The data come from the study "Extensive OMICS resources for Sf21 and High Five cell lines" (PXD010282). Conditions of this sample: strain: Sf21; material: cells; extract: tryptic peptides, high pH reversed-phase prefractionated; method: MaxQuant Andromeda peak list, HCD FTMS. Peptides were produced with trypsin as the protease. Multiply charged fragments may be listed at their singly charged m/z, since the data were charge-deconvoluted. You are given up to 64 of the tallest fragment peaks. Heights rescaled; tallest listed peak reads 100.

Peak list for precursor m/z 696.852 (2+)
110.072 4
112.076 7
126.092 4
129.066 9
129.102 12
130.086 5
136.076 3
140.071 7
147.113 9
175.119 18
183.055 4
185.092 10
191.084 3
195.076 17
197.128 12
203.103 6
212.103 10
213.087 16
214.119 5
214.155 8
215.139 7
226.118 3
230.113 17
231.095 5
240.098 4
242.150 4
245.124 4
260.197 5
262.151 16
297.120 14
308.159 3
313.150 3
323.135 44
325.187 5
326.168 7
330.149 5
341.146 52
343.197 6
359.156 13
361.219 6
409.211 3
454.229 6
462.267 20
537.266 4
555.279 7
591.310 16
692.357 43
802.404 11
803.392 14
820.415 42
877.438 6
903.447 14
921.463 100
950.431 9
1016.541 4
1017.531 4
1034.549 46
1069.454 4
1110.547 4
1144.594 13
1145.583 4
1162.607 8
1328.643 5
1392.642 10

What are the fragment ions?
175.119  y1
197.128  int. LT-H2O
203.103  a2
212.103  int. TQ-H2O
213.087  b2-H2O
214.155  int. QL-CO
215.139  int. LT
230.113  int. TQ
231.095  b2
242.150  int. QL
245.124  y2-NH3
262.151  y2
325.187  int. TQL-H2O
341.146  b3-H2O
343.197  int. TQL
359.156  b3
361.219  y3
454.229  b4-H2O
462.267  y4
555.279  b5-H2O
591.310  y5
692.357  y6
803.392  y7-NH3
820.415  y7
903.447  y8-H2O
921.463  y8
1016.541  y9-H2O
1034.549  y9
1144.594  y10-H2O
1145.583  y10-NH3
1162.607  y10

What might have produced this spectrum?
1. ETQLTQTETVSR	confident